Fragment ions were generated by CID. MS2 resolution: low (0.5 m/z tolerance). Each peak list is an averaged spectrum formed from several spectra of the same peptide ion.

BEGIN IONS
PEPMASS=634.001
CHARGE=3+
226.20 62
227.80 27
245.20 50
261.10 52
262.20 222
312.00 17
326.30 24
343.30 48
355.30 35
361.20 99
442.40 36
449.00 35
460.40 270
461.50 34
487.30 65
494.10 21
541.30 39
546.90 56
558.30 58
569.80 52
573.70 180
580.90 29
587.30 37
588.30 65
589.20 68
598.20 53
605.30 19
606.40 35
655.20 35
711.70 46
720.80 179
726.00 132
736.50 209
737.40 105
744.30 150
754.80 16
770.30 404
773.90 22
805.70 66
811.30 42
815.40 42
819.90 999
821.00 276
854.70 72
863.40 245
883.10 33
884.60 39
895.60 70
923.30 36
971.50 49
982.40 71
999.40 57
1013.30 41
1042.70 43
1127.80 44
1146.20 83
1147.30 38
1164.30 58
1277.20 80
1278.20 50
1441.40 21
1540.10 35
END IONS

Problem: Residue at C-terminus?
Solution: R (arginine).

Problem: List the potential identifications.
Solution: MELLASVADSFIYVVSR
Match confidence: secure, 99%

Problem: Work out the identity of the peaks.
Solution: 262.20 is y2 +SR, 361.20 is y3 +V, 460.40 is y4 +V, 736.50 is y6 +IY, 261.10 is b2 +ME, 487.30 is b4 +LL, 558.30 is b5 +A, 744.30 is b7 +SV, 815.40 is b8 +A, 720.80 is b13(2+), 770.30 is b14(2+) +V, 819.90 is b15(2+) +V, 863.40 is b16(2+) +S, 245.20 is y2-NH3, 343.30 is y3-H2O, 605.30 is y5-H2O, 606.40 is y5-NH3, 999.40 is b10-H2O, 573.70 is b11-H2O(2+), 461.50 is y4 13C, 737.40 is y6 13C